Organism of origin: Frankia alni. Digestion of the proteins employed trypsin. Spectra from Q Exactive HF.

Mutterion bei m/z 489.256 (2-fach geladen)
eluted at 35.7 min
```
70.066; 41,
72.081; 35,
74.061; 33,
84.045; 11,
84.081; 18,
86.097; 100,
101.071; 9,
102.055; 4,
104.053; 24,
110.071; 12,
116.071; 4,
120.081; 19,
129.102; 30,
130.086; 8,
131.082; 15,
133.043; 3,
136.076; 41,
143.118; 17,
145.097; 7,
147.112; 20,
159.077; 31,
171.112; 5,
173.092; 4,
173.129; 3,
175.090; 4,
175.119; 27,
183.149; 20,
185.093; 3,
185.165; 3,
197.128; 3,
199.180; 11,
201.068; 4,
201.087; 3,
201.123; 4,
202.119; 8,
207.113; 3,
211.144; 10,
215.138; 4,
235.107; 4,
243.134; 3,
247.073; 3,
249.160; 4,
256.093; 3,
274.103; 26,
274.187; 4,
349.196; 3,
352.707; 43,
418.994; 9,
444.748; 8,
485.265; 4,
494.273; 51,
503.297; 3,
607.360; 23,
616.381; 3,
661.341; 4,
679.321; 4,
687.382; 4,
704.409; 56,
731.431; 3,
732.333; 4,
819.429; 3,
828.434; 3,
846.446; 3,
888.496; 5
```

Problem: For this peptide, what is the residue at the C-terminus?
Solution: Arginine, R.

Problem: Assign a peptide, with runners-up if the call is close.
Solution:
1. TGDPLGYVR: almost certain

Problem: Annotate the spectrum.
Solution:
- 86.097: imm L/I
- 704.409: y6
- 494.273: y4
- 352.707: y6++
- 70.066: imm P
- 136.076: imm Y
- 72.081: imm V
- 74.061: a1
- 159.077: b2
- 175.119: y1
- 274.103: b3
- 607.360: y5
- 183.149: int(PL-CO)
- 143.118: int(LG-CO)
- 131.082: a2
- 211.144: int(PL)
- 171.112: int(LG)
- 687.382: y6-NH3
- 274.187: y2
- 819.429: y7
- 256.093: b3-H2O

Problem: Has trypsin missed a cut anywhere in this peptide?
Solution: No missed sites.

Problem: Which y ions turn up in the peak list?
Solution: y1, y2, y4, y5, y6 and y7.